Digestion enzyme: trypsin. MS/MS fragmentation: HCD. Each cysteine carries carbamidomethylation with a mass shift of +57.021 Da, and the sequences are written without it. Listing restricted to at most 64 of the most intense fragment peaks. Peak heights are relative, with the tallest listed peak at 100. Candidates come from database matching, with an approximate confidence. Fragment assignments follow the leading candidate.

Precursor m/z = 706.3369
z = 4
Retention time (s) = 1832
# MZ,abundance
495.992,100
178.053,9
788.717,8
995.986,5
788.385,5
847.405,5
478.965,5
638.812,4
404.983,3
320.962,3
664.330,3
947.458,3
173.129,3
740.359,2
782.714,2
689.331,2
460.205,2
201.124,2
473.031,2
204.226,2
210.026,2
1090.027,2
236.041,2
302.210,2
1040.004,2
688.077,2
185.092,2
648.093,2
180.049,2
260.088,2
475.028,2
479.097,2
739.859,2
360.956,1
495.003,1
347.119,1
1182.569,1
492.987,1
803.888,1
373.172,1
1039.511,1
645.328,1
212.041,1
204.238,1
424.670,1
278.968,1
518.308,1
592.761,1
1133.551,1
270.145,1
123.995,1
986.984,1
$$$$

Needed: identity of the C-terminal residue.
K = lysine.

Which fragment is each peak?
y4: 518.308
y11++: 638.812
y12++ +T: 689.331
y13++ +T: 739.859
y14++ +Q: 803.888
y15++ +S: 847.405
y17++ +SL: 947.458
y18++ +P: 995.986
y18+++: 664.330
y19++ +S: 1039.511
y20++ +T: 1090.027
y21++ +S: 1133.551
y22+++ +P: 788.385
b2 +LS: 201.124
b5 +SGD: 460.205
y18-H2O++: 986.984
b3-H2O: 270.145
a2: 173.129
internal SGD: 260.088
internal SSGD: 347.119
internal PSTS: 373.172
y13++ M+1: 740.359
y22+++ M+1: 788.717
y19++ M+1: 1040.004

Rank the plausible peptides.
LSSGDPSTSPSLSQTTPSKDTDDQSRK
Probability correct: 0.99

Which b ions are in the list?
b2 and b5.

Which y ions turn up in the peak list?
y4, y11, y12, y13, y14, y15, y17, y18, y19, y20, y21 and y22.